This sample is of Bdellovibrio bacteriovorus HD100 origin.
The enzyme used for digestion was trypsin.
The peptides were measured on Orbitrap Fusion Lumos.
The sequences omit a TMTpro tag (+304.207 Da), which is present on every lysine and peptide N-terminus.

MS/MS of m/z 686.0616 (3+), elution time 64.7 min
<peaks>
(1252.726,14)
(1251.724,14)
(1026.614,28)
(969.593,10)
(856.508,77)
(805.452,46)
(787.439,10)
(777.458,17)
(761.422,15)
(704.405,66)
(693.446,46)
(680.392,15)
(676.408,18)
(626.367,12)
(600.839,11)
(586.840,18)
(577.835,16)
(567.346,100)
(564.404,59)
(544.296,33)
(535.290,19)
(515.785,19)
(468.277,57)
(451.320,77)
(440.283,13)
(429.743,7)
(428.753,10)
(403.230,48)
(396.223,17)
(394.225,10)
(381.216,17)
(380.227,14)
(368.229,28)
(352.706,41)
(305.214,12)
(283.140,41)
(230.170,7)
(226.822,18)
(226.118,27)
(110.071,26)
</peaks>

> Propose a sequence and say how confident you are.
YVHTPQGIYELK (very strong)

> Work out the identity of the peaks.
567.346: b2 | 856.508: y4 | 451.320: y1 | 704.405: b3 | 564.404: y2 | 468.277: b1 | 403.230: b4^2 | 805.452: b4 | 693.446: y3 | 352.706: b3^2 | 283.140: int. PQG | 544.296: b7^2 | 1026.614: y6 | 226.118: int. PQ | 110.071: immonium H | 535.290: b7-H2O^2 | 515.785: b6^2 | 676.408: a3 | 777.458: a4 | 396.223: int. PQGI | 577.835: y7^2 | 680.392: precursor-NH3^3 | 1252.726: y8 iso1 | 1251.724: y8 | 440.283: a1 | 626.367: y8^2 | 305.214: intact tag | 600.839: b8^2 | 428.753: y4^2 | 787.439: b4-H2O | 394.225: b4-H2O^2 | 969.593: y5

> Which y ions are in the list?
y1, y2, y3, y4, y5, y6, y7 and y8.

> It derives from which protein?
RNA polymerase sigma-54 factor (rpoN, Q6MPK9), residues 390 to 401.

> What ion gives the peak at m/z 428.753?
You are looking at y4^2 at m/z 428.753, which corresponds to the last 4 residues (YELK), charge 2+.